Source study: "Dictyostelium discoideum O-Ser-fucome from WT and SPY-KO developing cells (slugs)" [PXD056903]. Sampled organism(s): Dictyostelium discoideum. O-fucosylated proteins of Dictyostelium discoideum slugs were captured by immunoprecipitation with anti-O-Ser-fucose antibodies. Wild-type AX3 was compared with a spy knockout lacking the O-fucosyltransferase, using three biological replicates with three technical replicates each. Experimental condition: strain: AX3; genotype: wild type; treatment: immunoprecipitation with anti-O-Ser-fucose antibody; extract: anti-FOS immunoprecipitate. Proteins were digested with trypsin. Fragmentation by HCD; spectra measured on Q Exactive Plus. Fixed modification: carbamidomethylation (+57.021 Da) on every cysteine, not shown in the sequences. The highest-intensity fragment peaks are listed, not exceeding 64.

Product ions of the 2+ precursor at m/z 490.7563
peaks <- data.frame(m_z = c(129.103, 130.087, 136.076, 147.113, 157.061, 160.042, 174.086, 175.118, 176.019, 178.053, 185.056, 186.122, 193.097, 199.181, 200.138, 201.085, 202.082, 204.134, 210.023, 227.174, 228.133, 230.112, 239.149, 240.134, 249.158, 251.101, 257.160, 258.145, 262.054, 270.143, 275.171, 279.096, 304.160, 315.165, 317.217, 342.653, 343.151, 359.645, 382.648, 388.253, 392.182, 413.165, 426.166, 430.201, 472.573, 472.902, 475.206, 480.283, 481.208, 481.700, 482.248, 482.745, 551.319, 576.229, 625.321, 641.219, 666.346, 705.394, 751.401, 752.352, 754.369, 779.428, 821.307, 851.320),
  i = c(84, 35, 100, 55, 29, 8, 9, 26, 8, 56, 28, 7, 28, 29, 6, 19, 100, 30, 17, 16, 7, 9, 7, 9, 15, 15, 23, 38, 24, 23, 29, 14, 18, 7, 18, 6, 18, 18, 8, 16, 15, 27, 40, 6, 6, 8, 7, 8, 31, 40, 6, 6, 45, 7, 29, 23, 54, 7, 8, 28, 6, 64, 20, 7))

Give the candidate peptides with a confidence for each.
- SNLDYIQK (0.99)

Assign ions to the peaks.
- immonium Y, 136.076
- b2+, 202.082
- y1-H2O+, 129.103
- y6+, 779.428
- y1+, 147.113
- y5+, 666.346
- y4+, 551.319
- y2-NH3+, 258.145
- y1-NH3+, 130.087
- y2+, 275.171
- b2-NH3+, 185.056
- b4-NH3+, 413.165
- y2-H2O+, 257.160
- y3+, 388.253
- internal-LDY, 392.182
- internal-DY-CO, 251.101
- internal-DY, 279.096
- a2+, 174.086
- b3+, 315.165
- b5-NH3+, 576.229
- internal-NL, 228.133
- internal-NL-CO, 200.138
- prec-NH3++ iso1, 482.745
- prec-NH3++, 482.248

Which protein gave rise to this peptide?
Uncharacterized protein (DDB_G0288925, Q54I88), residues 112 to 119.

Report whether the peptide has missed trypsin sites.
The peptide contains none.

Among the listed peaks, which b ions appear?
b2 and b3.